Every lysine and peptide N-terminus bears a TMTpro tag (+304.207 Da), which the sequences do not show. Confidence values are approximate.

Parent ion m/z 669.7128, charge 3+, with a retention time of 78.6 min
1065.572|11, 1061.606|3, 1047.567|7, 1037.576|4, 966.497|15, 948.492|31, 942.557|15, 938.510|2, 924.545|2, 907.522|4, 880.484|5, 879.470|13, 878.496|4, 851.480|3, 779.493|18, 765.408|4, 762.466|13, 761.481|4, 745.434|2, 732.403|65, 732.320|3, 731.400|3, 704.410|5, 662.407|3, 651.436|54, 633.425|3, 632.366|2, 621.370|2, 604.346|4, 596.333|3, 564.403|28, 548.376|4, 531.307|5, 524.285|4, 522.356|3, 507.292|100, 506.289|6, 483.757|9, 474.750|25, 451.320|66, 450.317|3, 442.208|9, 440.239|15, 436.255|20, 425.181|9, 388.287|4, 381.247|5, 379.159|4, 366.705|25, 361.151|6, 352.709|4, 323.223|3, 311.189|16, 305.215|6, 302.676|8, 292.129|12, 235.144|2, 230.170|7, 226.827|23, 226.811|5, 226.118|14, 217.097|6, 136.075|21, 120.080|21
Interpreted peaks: 120.080 Imm-F | 136.075 Imm-Y | 226.118 int. PQ | 292.129 int. YQ | 305.215 cleaved tag | 361.151 int. YQS-H2O | 379.159 int. YQS | 381.247 y4-H2O²⁺ | 436.255 b1 | 451.320 y1 | 507.292 b2 | 564.403 y2 | 604.346 b3 | 633.425 y3-H2O | 651.436 y3 | 704.410 a4 | 732.403 b4 | 761.481 y4-H2O | 762.466 y4-NH3 | 779.493 y4 | 851.480 a5 | 879.470 b5 | 924.545 y5-H2O | 938.510 a6 | 942.557 y5 | 948.492 b6-H2O | 966.497 b6 | 1037.576 a7 | 1047.567 b7-H2O | 1065.572 b7
Leading candidate: MAPQFSVYQSLK
Estimated confidence: 0.99
Mods: only the fixed ones
Elemental formula: C80[13C]14H149N17[15N]4O24S
Precursor mass error: +0.5 ppm
Share of listed intensity explained: 71%
Backbone bonds with an ion: 11 of 11
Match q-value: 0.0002
Source protein: Putative peptidoglycan-binding protein (Bd1358, Q6MNA2)
Position in protein: 155-166
Order not shown by the fragments: none

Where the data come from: The sample was taken from Bdellovibrio bacteriovorus HD100. Proteolytic enzyme: trypsin. MS used: Orbitrap Fusion Lumos.